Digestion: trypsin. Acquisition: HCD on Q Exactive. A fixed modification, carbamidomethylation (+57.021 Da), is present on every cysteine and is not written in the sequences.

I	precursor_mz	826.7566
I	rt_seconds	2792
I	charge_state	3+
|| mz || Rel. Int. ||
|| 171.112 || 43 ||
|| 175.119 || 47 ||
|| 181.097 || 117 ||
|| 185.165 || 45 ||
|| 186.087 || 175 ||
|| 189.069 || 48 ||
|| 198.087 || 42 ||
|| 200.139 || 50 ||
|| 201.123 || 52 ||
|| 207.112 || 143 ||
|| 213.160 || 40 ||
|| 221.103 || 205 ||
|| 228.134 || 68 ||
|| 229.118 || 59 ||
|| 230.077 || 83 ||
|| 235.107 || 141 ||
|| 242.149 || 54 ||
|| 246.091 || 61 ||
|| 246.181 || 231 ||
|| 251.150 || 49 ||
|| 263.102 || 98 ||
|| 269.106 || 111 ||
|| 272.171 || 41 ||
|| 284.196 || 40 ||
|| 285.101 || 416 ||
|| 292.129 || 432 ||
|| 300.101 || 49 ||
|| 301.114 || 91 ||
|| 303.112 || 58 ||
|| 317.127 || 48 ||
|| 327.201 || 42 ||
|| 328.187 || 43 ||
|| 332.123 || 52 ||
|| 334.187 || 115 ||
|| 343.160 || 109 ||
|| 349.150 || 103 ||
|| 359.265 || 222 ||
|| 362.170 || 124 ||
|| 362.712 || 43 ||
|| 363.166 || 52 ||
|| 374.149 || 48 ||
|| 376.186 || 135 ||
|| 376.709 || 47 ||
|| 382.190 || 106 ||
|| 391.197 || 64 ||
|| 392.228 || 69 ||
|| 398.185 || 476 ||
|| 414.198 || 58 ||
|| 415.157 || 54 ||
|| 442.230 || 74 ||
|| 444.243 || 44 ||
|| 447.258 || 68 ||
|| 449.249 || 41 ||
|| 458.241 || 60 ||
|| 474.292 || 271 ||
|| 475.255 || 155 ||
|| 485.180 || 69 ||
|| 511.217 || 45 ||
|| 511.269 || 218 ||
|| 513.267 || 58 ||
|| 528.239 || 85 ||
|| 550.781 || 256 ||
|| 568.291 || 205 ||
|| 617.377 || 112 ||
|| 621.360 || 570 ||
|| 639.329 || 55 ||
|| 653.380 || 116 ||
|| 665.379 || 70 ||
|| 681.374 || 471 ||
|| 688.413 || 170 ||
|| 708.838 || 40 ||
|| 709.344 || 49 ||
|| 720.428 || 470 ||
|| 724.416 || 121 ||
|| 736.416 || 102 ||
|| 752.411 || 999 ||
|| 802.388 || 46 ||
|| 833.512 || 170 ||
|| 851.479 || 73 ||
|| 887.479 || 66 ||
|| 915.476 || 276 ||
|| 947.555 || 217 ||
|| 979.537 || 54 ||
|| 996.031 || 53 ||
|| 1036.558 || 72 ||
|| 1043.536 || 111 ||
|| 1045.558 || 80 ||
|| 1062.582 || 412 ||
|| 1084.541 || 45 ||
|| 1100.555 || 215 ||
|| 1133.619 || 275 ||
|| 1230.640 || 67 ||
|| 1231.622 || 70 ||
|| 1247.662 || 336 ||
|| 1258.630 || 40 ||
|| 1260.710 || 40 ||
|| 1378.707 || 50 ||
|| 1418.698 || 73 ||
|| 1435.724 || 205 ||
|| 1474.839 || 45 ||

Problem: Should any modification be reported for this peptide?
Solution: Yes. Modification list: oxidation on M1.

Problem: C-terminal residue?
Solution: That is lysine (K).

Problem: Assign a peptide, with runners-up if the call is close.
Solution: M[+15.9949]HLLGLAYQGMNADNLVFDLVK [almost certain, 99%]

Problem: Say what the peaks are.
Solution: int(LG) 171.112, int(LV-CO) 185.165, int(QG) 186.087, int(GM) 189.069, int(NL-CO) 200.139, int(DL-CO) 201.123, int(AY-CO) 207.112, int(LV) 213.160, b2-CH4SO 221.103, int(NL) 228.134, int(DL) 229.118, int(DN) 230.077, int(AY) 235.107, int(GLA) 242.149, int(MN) 246.091, y2 246.181, int(HL) 251.150, int(FD) 263.102, int(LLG) 284.196, b2 285.101, int(YQ) 292.129, int(NAD) 301.114, int(GMN) 303.112, int(QGM) 317.127, int(NLV) 327.201, int(DLV) 328.187, b3-CH4SO 334.187, int(DNL) 343.160, int(YQG) 349.150, y3 359.265, int(VFD) 362.170, int(AYQ) 363.166, int(GMNA) 374.149, int(FDL) 376.186, b7++ 376.709, b3 398.185, int(ADNL) 414.198, int(NADN) 415.157, int(DNLV) 442.230, b8++ 458.241, y4 474.292, int(LVFD) 475.255, b4 511.269, b9-H2O++ 513.267, b10++ 550.781, b5 568.291, b6-CH4SO 617.377, y5 621.360, a6 653.380, b6 681.374, b7-CH4SO 688.413, b13++ 708.838, b13++ isotope 709.344, y6 720.428, a7 724.416, b7 752.411, y7 833.512, b8-CH4SO 851.479, a8 887.479, b8 915.476, y8 947.555, b9-CH4SO 979.537, b10-CH4SO 1036.558, b9 1043.536, y9-NH3 1045.558, y9 1062.582, b10 1100.555, y10 1133.619, y11-NH3 1230.640, y11 1247.662, y12 1378.707, y13-NH3 1418.698, y13 1435.724

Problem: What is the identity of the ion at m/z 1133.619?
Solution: You are looking at y10 at m/z 1133.619, which corresponds to the last 10 residues (ADNLVFDLVK), charge 1+.

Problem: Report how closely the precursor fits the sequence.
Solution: That is an error of +1.3 ppm, since the calculated m/z is 826.7555.

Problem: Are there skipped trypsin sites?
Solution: None were missed.